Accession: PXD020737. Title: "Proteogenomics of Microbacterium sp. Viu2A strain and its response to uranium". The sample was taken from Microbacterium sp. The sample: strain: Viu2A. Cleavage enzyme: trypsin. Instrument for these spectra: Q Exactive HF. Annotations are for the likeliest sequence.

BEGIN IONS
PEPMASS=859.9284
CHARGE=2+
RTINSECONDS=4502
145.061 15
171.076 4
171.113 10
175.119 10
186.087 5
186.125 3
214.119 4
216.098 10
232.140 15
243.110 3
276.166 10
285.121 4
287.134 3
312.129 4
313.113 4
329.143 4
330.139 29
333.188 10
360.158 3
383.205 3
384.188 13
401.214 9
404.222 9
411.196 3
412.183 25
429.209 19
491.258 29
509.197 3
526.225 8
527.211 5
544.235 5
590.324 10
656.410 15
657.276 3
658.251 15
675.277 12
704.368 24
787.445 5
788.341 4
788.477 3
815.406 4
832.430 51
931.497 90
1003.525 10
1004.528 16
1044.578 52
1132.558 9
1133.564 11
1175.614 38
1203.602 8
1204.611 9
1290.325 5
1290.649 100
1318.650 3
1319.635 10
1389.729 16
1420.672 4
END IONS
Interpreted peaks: [(175.119, "y(1) +R"), (232.140, "y(2) +G"), (333.188, "y(3) +T"), (404.222, "y(4) +A"), (491.258, "y(5) +S"), (590.324, "y(6) +V"), (704.368, "y(7) +N"), (832.430, "y(8) +Q"), (931.497, "y(9) +V"), (1044.578, "y(10) +I"), (1175.614, "y(11) +M"), (1290.649, "y(12) +D"), (145.061, "b(2) +SG"), (216.098, "b(3) +A"), (330.139, "b(4) +N"), (429.209, "b(5) +V"), (544.235, "b(6) +D"), (675.277, "b(7) +M"), (815.406, "y(8)-NH3"), (312.129, "b(4)-H2O"), (313.113, "b(4)-NH3"), (411.196, "b(5)-H2O"), (412.183, "b(5)-NH3"), (526.225, "b(6)-H2O"), (527.211, "b(6)-NH3"), (658.251, "b(7)-NH3"), (401.214, "a(5)"), (186.087, "int(AN)"), (186.125, "int(NV-CO)"), (214.119, "int(NV)"), (243.110, "int(QN)"), (329.143, "int(NVD)"), (360.158, "int(DMI)")]
First choice: SGANVDMIVQNVSATGR, 99%
Modifications: none | Molecular formula: C69H119N23O26S | Calculated monoisotopic mass: 1717.8417 Da | Precursor error: +0.3 ppm | Bonds covered: 15 of 16 | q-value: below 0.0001 | Protein match: Aspartate kinase (NMQ05_13965, A0ACD4B3Z8) | Position in protein: 296-312 | Neutral mass: 1717.842 Da | Order not fixed by the main ion series: S1-G2